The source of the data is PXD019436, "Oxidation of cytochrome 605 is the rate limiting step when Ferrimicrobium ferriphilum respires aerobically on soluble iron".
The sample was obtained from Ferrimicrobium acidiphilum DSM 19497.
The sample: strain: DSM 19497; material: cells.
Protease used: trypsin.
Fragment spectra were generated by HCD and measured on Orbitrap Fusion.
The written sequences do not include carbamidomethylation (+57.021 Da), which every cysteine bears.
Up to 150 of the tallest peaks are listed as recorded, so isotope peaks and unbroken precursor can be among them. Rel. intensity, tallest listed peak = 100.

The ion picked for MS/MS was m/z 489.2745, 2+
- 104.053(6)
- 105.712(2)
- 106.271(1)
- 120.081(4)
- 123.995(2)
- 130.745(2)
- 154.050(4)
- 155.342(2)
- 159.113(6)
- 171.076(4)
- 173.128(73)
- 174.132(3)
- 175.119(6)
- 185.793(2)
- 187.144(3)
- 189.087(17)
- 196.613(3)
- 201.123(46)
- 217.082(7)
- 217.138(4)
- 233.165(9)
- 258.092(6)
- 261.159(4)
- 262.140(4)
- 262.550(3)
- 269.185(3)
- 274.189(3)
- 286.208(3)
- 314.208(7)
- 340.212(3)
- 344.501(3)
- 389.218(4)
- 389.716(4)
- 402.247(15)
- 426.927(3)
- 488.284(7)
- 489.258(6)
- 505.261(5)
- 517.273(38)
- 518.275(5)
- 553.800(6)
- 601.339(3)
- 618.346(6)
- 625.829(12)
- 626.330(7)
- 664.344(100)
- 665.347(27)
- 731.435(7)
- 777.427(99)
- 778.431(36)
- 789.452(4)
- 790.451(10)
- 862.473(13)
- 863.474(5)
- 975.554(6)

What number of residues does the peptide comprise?
Residues: 8.

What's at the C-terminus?
That is arginine (R).

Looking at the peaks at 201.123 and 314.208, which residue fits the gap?
Taking the difference yields 113.085, in agreement with leucine or isoleucine (L/I), residue mass 113.084.

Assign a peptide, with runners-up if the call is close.
1. SLLFDQVR - very high, 99%

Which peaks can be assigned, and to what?
y1 at 175.119, y2 at 274.189, y3 at 402.247, y4 at 517.273, y5 at 664.344, y6 at 777.427, y6^2+ at 389.218, b2 at 201.123, b3 at 314.208, a2 at 173.128, int(LF-CO) at 233.165, int(LF) at 261.159, immonium F at 120.081, a2 iso1 at 174.132, y6^2+ iso1 at 389.716, y4 iso1 at 518.275, y5 iso1 at 665.347, y6 iso1 at 778.431

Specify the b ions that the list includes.
b2 and b3.

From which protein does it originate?
Cysteine--tRNA ligase (cysS2, A0A0D8FT03), residues 352 to 359.